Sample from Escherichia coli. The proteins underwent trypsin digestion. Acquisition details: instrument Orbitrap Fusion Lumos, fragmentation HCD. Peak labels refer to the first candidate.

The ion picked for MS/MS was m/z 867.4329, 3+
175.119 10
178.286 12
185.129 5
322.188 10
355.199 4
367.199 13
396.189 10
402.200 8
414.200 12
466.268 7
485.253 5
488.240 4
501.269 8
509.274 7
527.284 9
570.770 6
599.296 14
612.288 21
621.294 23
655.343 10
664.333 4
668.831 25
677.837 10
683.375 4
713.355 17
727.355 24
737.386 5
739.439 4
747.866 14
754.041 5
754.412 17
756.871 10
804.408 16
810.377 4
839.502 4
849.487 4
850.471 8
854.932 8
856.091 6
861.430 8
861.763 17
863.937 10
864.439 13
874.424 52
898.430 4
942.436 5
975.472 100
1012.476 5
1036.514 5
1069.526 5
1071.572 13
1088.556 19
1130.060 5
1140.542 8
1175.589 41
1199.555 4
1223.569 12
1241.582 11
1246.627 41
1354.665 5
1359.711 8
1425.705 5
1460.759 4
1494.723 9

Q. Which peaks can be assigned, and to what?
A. 975.472 -> y7, 874.424 -> y6, 1175.589 -> y9, 1246.627 -> y10, 727.355 -> y5, 1088.556 -> y8, 861.763 -> precursor-NH3+++, 599.296 -> y4, 414.200 -> b4, 1223.569 -> b11-H2O, 1241.582 -> b11, 655.343 -> b6, 396.189 -> b4-H2O, 322.188 -> y2, 175.119 -> y1, 527.284 -> b5, 1494.723 -> b14-H2O, 1140.542 -> b10, 1359.711 -> y11, 861.430 -> precursor-H2O+++, 509.274 -> b5-H2O, 1425.705 -> b13, 1354.665 -> b12, 185.129 -> int. LA, 485.253 -> y3, 1012.476 -> b9, 488.240 -> y7++, 1460.759 -> y12, 898.430 -> b8

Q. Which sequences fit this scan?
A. EGVQIQNENQTLASITFQNYFR
Est. probability: 99%

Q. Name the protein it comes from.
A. Protein translocase subunit SecA (secA, Q8X996), residues 361 to 382.

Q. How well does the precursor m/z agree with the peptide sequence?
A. Against the calculated m/z of 867.4295, the error is +3.9 ppm.